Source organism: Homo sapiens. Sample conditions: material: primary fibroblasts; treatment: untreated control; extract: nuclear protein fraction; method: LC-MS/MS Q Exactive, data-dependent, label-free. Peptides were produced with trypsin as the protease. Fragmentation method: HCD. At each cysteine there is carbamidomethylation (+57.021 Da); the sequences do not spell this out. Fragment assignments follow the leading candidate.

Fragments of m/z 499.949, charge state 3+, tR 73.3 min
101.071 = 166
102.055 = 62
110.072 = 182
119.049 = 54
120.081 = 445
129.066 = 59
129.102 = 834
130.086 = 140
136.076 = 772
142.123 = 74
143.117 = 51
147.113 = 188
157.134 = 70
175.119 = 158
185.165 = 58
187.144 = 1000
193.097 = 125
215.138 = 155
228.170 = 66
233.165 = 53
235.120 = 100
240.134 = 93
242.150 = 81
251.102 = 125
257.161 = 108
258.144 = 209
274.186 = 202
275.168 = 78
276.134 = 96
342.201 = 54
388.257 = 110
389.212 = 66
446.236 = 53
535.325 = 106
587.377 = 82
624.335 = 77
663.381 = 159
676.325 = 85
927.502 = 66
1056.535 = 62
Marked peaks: y1 (147.113); y2 (275.168); y3 (388.257); y4 (535.325); y6 (663.381); y8 (927.502); y9 (1056.535); b2 (215.138); y1-H2O (129.102); y1-NH3 (130.086); y2-H2O (257.161); y2-NH3 (258.144); a2 (187.144); internal GA (129.066); internal VK (228.170); internal LQ (242.150); internal GAF (276.134); immonium Q (101.071); immonium E (102.055); immonium F (120.081); immonium Y (136.076)
Peptide call: TIVKETYGAFLQK
Confidence: 99%
PTMs: none | Calculated mass: 1496.8239 Da | Cleavages seen: 8 of 12 | Source protein: Exocyst complex component 7 (EXOC7, Q9UPT5) | Species: Homo sapiens | Neutral mass: 1496.825 Da | Residues whose order the peaks leave open: T1-I2, V3-K4, T6-Y7, G8-A9